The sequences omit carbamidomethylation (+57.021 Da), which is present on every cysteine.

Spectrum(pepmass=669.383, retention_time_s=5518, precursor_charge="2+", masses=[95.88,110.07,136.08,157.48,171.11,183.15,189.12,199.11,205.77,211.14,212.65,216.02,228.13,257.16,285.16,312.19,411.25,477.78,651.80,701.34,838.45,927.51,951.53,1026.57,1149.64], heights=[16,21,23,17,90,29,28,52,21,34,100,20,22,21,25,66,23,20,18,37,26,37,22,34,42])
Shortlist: {"TPLVLLHGFGGGLG": "90%"}
PTMs: none; Formula: C63H100N16O16; Monoisotopic mass: 1336.7503 Da; Matched intensity: 64%; Cleavages seen: 5 of 13; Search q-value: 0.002; Species: Mus musculus; Observed mass: 1336.751 Da; Specificity: one end was not made by the enzyme
Peak labels:
110.07	imm. H
171.11	a2
183.15	int(PL-CO)
189.12	y2
199.11	b2
211.14	int(PL)
228.13	y3-H2O
285.16	y4-H2O
312.19	b3
411.25	b4
701.34	y8
927.51	y10
1026.57	y11
1149.64	b12

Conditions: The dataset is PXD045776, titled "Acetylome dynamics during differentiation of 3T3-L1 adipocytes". The sample originates from Mus musculus. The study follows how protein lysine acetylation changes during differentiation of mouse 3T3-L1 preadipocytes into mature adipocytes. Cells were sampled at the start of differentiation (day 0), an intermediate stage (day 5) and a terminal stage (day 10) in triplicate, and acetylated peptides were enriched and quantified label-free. Conditions of this sample: strain: 3T3-L1; material: differentiating adipocyte cells; extract: acetyl-lysine peptide immunoaffinity enrichment. Digestion: trypsin. Instrument | Q Exactive HF.